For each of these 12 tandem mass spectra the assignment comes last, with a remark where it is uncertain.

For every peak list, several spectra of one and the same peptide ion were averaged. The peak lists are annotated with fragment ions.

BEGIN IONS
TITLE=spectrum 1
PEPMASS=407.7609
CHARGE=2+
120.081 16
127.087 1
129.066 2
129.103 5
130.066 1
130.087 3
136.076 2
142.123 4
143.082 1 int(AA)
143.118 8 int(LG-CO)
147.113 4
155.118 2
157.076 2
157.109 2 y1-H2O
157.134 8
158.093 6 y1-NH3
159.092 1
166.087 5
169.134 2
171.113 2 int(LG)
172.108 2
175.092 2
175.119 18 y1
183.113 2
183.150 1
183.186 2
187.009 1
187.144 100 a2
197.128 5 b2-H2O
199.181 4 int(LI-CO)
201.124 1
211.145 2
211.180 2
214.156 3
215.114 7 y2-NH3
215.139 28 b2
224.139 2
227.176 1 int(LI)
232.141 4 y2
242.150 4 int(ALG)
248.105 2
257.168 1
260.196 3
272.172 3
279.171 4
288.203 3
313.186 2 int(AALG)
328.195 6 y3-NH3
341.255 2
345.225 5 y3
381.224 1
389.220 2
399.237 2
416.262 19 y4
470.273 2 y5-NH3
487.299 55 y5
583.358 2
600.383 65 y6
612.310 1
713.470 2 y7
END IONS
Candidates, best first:
1. TLIAALGR | 99%
Order taken from the database: none

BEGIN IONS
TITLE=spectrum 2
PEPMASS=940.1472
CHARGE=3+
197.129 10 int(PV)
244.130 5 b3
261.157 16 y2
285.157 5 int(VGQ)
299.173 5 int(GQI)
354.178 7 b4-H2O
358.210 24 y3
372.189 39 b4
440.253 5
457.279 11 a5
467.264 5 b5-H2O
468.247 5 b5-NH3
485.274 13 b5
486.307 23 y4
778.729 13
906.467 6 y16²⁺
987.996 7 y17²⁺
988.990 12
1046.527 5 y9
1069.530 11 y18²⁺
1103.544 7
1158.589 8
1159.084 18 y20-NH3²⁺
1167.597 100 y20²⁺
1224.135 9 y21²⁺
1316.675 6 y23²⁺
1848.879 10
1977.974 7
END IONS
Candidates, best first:
1. SVGQIPVYYSHLNTGRPYNADKPNK | 90%
Order taken from the database: S1-V2, P6-V7, S10-R16, P17-D21, N24-K25

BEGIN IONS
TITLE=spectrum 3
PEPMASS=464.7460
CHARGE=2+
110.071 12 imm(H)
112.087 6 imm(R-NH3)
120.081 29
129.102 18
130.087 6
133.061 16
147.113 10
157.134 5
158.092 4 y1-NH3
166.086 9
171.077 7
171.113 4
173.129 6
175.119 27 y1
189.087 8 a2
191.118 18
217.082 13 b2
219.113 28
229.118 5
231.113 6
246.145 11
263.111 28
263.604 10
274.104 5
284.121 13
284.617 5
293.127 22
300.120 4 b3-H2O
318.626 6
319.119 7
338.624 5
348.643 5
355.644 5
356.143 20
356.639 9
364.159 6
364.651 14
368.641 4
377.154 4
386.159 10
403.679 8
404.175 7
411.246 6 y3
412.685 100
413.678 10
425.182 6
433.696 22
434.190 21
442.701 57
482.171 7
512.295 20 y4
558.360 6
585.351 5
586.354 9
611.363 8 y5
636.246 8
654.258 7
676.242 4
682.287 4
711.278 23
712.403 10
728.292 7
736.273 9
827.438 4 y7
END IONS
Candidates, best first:
1. TDTVTHVR | 90%
Order taken from the database: H6-V7

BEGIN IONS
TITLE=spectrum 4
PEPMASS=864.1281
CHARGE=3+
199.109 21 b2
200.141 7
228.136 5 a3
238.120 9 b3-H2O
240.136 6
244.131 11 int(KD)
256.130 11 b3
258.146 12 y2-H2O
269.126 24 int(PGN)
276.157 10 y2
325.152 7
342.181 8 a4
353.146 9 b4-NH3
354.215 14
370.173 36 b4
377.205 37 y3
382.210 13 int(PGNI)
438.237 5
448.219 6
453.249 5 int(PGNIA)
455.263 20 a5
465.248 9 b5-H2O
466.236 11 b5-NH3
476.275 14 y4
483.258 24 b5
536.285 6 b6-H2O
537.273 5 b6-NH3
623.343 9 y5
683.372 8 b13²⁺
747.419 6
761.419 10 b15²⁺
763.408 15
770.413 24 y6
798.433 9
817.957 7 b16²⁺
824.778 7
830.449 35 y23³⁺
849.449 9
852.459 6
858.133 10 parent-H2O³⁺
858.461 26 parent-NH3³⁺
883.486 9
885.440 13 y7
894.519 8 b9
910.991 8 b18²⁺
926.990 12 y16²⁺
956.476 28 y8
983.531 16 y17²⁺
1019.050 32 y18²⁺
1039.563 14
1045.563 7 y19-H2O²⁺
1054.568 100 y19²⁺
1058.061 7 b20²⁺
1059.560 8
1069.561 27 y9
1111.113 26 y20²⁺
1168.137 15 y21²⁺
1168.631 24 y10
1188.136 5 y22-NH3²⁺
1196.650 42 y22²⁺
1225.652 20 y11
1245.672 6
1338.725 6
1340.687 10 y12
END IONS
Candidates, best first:
1. TPGNIAAIRPMKDGVIADFFVTEK | 99%
Order taken from the database: P10-K12, E23-K24

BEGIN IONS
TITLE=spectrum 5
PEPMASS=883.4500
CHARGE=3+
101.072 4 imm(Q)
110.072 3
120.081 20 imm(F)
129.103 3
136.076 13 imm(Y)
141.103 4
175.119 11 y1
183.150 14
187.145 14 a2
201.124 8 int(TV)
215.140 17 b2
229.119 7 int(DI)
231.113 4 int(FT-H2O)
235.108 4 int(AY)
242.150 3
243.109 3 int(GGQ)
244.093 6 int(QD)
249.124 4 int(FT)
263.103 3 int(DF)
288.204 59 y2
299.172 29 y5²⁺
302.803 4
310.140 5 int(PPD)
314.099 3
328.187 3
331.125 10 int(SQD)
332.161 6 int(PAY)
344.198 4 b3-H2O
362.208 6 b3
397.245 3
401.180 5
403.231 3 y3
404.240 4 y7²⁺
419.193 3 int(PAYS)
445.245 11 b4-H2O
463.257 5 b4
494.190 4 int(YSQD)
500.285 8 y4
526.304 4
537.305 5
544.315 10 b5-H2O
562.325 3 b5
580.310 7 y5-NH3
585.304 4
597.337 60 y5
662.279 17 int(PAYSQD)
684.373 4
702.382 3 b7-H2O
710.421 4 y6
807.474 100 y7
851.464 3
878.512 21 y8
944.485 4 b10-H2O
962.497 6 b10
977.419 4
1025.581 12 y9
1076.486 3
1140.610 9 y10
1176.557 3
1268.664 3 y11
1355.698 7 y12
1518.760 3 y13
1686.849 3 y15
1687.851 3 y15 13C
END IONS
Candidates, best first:
1. TLFTVSAGGQPAYSQDFAPLPPDIR | 99%
Order taken from the database: T1-L2, S6-Q10, P11-A12

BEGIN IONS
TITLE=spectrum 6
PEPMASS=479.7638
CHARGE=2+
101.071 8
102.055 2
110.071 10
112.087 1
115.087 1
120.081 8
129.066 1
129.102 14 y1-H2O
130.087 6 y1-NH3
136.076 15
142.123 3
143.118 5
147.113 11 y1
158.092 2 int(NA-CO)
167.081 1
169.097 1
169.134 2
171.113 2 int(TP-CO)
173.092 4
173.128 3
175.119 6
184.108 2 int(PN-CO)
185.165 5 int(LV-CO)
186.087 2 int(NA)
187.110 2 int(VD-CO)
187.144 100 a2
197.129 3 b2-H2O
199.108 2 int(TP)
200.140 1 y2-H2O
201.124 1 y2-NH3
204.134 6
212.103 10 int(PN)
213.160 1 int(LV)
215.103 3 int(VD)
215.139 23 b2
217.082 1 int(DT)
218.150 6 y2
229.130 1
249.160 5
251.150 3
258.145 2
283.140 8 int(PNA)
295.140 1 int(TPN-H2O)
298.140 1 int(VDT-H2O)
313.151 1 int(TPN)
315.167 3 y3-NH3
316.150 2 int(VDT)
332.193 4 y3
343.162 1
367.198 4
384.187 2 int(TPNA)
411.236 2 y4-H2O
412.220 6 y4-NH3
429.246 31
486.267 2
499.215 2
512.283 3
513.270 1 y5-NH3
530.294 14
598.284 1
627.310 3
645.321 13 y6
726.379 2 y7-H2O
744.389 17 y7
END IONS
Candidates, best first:
1. TLVDTPNAK | 99%
Order taken from the database: T1-L2, D4-P6

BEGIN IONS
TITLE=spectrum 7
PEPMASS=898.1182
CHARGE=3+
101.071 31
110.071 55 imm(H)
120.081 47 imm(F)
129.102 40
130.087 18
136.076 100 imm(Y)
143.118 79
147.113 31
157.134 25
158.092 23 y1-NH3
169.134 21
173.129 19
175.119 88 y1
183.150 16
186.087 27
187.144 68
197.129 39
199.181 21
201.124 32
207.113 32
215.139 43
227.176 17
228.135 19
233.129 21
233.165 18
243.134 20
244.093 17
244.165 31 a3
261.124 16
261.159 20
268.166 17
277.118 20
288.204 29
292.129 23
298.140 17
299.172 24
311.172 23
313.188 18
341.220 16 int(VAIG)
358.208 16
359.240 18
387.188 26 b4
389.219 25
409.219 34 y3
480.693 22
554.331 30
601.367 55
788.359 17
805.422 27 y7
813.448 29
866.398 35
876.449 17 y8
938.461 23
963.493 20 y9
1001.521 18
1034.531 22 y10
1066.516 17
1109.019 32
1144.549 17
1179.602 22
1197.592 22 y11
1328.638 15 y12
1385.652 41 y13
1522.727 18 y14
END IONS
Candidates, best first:
1. TGIDSLAVAIGTAHGMYASAPALDFSR | 90%
Order taken from the database: T1-D4, S5-A13, P21-D24, F25-S26

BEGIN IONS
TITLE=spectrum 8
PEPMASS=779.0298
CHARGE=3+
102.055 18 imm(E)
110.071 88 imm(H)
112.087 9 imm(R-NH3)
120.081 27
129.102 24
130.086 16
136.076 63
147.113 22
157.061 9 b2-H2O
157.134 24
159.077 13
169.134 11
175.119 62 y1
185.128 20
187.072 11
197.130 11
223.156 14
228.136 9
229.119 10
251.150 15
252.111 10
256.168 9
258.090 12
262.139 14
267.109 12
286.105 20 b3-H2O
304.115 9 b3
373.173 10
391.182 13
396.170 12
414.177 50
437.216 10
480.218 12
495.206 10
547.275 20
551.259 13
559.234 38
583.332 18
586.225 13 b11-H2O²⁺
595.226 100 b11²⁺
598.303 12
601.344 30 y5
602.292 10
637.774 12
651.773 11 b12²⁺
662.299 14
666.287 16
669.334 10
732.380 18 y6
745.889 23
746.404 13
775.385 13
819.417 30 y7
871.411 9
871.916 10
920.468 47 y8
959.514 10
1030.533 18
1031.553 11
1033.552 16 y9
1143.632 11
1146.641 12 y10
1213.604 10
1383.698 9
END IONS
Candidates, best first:
1. SSELDPVNHGDLITSMGQLQR, carrying a potassium ion in place of a proton (+37.956 Da) at an undetermined site | 90%

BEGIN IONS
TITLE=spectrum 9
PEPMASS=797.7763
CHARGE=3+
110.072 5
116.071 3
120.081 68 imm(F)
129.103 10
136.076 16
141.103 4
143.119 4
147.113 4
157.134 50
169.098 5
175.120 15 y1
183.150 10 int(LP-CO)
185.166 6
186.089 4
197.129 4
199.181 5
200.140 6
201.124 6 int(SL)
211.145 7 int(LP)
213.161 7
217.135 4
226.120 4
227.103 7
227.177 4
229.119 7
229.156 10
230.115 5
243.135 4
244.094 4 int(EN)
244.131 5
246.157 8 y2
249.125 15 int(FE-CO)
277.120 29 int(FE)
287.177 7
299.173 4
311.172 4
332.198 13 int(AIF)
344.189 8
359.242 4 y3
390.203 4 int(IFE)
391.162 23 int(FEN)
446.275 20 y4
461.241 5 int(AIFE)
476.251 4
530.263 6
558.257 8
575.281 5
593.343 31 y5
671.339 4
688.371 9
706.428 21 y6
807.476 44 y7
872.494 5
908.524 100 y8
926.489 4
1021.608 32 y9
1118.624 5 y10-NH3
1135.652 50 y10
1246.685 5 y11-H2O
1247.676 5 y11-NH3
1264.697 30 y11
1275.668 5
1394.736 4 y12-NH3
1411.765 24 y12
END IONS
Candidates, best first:
1. TGLPN(deam)RRAIFENLTTLFSLAR | 75%
2. TGLPNR(cit)RAIFENLTTLFSLAR | 20%
3. TGLPNRR(cit)AIFENLTTLFSLAR | 5%

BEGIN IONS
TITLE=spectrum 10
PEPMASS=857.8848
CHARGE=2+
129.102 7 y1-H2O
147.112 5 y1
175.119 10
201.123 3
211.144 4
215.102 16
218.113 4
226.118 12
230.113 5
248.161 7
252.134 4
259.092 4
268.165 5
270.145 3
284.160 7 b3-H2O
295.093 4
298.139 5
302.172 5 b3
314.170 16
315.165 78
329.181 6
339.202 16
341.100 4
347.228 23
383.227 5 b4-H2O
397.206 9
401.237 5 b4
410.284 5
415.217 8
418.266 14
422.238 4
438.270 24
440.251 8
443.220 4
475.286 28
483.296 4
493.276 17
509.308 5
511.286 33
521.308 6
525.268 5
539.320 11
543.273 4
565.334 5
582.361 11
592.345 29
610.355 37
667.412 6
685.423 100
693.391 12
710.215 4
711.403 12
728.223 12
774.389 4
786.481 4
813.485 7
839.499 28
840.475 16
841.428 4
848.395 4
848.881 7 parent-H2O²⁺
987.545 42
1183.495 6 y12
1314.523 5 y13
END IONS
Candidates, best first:
1. STIVMGSSAM(ox)AADSNEK | 85%
2. another sequence or form | 15%
Order taken from the database: S1-I3, G6-E16

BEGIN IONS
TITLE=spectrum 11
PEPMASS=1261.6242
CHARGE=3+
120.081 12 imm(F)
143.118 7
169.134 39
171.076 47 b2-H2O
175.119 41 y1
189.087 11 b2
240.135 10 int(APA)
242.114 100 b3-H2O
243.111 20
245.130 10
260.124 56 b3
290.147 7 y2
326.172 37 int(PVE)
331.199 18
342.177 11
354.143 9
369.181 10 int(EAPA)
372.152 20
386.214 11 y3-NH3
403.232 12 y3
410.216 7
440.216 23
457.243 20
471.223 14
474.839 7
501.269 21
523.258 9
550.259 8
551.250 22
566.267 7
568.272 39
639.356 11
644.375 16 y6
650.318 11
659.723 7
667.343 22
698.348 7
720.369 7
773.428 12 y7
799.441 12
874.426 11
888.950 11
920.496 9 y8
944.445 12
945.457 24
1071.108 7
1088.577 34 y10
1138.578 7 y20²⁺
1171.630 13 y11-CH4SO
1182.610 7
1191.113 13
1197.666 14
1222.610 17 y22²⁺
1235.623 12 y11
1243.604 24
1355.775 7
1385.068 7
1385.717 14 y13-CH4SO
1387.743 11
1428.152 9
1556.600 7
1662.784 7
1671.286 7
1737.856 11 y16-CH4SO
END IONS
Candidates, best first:
1. TSAVPVEN(deam)QVIEAPAVVFESQHDVM(ox)PAFEAGLLDR | 90%
Order taken from the database: T1-S2, V4-A13, P14-A15, V16-V24, P26-A27, A30-L32

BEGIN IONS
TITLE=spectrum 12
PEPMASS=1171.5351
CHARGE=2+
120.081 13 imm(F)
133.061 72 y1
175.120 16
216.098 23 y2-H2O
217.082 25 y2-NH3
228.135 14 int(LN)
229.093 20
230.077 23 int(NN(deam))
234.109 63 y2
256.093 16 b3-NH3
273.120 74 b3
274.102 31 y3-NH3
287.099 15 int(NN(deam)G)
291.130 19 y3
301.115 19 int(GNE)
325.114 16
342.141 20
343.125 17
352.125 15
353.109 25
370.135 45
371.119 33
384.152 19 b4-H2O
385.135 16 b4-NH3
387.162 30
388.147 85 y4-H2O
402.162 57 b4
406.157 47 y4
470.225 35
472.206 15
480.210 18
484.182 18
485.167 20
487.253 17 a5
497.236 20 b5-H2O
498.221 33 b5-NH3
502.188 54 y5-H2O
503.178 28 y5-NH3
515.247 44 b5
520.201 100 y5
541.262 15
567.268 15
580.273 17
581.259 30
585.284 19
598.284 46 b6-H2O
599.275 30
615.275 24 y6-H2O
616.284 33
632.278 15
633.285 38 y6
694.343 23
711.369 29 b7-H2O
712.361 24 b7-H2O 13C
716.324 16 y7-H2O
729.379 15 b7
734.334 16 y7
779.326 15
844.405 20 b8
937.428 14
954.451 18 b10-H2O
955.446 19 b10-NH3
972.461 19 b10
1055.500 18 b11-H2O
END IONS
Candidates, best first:
1. TGNELTLDGATFSAETTLNN(deam)GTN | 95%
Order taken from the database: T1-N3, T6-L7, G9-A10, T11-T16

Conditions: Organism(s): Escherichia coli. Fragmentation = HCD.